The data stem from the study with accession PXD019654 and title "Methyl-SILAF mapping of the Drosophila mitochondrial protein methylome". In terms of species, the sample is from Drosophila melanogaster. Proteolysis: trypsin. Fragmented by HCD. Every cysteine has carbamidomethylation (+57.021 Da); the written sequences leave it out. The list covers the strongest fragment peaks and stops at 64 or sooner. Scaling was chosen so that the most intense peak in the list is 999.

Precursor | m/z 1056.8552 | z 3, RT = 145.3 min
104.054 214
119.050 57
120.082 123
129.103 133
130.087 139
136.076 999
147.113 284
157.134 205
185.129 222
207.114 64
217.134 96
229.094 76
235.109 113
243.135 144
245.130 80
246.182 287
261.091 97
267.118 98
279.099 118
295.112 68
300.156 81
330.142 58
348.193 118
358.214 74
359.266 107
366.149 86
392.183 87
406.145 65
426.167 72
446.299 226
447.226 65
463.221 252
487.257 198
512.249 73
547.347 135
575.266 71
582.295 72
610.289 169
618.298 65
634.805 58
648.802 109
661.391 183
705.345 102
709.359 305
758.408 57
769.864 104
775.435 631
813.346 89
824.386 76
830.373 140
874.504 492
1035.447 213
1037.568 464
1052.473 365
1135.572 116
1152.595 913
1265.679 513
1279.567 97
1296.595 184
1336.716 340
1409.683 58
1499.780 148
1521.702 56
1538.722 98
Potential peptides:
1. ALYDFVDNNPFIEMYAIDYVNNTSIVK (prob. 0.99)
Monoisotopic mass: 3167.5162 Da | Error: +8.7 ppm | Share of listed intensity explained: 92% | Bonds covered: 23 of 26 | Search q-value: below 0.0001 | Source protein: GM14349p (anon-WO0153538.36, Q9VAC1) | Species: Drosophila melanogaster | Residues the ladder does not order: A1-L2, P10-F11
Peaks accounted for:
147.113 → y1
246.182 → y2
359.266 → y3
446.299 → y4
547.347 → y5
661.391 → y6
775.435 → y7
874.504 → y8
1037.568 → y9
1152.595 → y10
1265.679 → y11
1336.716 → y12
1499.780 → y13
185.129 → b2
348.193 → b3
463.221 → b4
610.289 → b5
709.359 → b6
824.386 → b7
1052.473 → b9
1296.595 → b11
1409.683 → b12
1538.722 → b13
129.103 → y1-H2O
130.087 → y1-NH3
758.408 → y7-NH3
1135.572 → y10-NH3
1035.447 → b9-NH3
1279.567 → b11-NH3
1521.702 → b13-NH3
157.134 → a2
582.295 → a5
207.114 → int YA-CO
217.134 → int PF-CO
229.094 → int NN
235.109 → int YA
243.135 → int IE
245.130 → int PF
261.091 → int EM
267.118 → int MY-CO
279.099 → int YD
295.112 → int MY
300.156 → int AID
330.142 → int NNT
358.214 → int PFI
366.149 → int MYA
392.183 → int LYD
426.167 → int YDF
487.257 → int PFIE
618.298 → int PFIEM
104.054 → imm M
120.082 → imm F
136.076 → imm Y